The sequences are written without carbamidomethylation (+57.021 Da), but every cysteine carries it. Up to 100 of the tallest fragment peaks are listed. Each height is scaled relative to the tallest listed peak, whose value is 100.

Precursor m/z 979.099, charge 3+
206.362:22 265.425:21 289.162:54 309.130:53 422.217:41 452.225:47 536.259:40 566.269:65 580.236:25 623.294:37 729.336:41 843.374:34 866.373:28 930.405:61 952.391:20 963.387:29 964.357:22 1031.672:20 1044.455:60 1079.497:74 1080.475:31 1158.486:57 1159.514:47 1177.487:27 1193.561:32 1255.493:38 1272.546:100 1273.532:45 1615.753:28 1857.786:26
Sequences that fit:
1) GHNINSNENVNQNDLNNNSNYNYNR, 0.99
Modified residues: none
Elemental formula: C117H175N43O47
Calculated monoisotopic mass: 2934.2625 Da
Explained intensity: 70%
Order not shown by the fragments: G1-N3, N7-E8, N9-V10, N11-L15, N24-R25
Assignments: 289.162 is y2 | 309.130 is b3 | 422.217 is b4 | 452.225 is y3 | 536.259 is b5 | 566.269 is y4 | 623.294 is b6 | 729.336 is y5 | 843.374 is y6 | 866.373 is b8 | 930.405 is y7 | 963.387 is b9-NH3 | 1044.455 is y8 | 1079.497 is b10 | 1158.486 is y9 | 1255.493 is y10-NH3 | 1272.546 is y10

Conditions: Sample details: organism: Plasmodium falciparum; strain: NF54; extract: streptavidin pull-down of biotinylated proteins; method: nanoLC-MS/MS Orbitrap Exploris 480 DDA positive mode. Proteins were cut into peptides with trypsin. Note that fragmentation was by HCD.